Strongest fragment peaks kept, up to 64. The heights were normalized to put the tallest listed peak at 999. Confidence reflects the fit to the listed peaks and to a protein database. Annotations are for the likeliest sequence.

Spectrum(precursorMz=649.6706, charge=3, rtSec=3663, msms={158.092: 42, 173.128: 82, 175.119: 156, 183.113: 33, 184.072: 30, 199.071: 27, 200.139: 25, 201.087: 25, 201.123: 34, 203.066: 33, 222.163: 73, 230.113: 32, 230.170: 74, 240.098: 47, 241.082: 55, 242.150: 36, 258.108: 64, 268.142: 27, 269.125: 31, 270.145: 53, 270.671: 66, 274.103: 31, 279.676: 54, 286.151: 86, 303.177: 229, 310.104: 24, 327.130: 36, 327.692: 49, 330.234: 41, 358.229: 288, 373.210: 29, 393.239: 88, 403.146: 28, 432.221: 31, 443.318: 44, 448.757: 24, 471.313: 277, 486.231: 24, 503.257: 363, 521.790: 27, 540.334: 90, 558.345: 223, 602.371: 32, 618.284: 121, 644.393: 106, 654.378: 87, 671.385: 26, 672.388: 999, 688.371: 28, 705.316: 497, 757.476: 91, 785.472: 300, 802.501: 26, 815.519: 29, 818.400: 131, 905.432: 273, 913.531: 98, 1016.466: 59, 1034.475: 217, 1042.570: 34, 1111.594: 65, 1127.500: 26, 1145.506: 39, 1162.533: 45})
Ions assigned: y1 (175.119), y2 (303.177), y3 (432.221), y4 (503.257), y5 (618.284), y6 (705.316), y7 (818.400), y8 (905.432), y9 (1034.475), y10 (1162.533), b1 (358.229), b2 (471.313), b3 (558.345), b4 (672.388), b5 (785.472), b6 (913.531), b7 (1042.570), y1-NH3 (158.092), y2-NH3 (286.151), y4-NH3 (486.231), y9-H2O (1016.466), y10-NH3 (1145.506), b3-H2O (540.334), b4-H2O (654.378), b8-H2O (1111.594), a1 (330.234), a2 (443.318), a4 (644.393), a5 (757.476), int. IS-CO (173.128), int. IS-H2O (183.113), int. AE (201.087), int. IS (201.123), int. SD (203.066), int. QQ(+0.98)-CO (230.113), int. LQ (242.150), int. QQ(+0.98) (258.108), int. SDA (274.103), int. SDAE (403.146), tag ion (230.170)
Proposed peptide: (+229.16)-QISNLQQ(+0.98)SISDAEQR
Conf.: 0.99
Also possible: none close
Modifications: a TMT 6/10/11-plex tag on the N-terminus and deamidation on Q7; Formula: C77[13C]4H136N23[15N]O31; Error: -0.4 ppm; Intensity explained: 86%; Bond coverage: 14 of 14; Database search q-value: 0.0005; Protein match: Keratin, type II cytoskeletal 1 (KRT1, P04264); Location: 418-432; Taxon: Homo sapiens

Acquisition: The material is from Homo sapiens. The peptides result from digestion with trypsin. The method of fragmentation was HCD.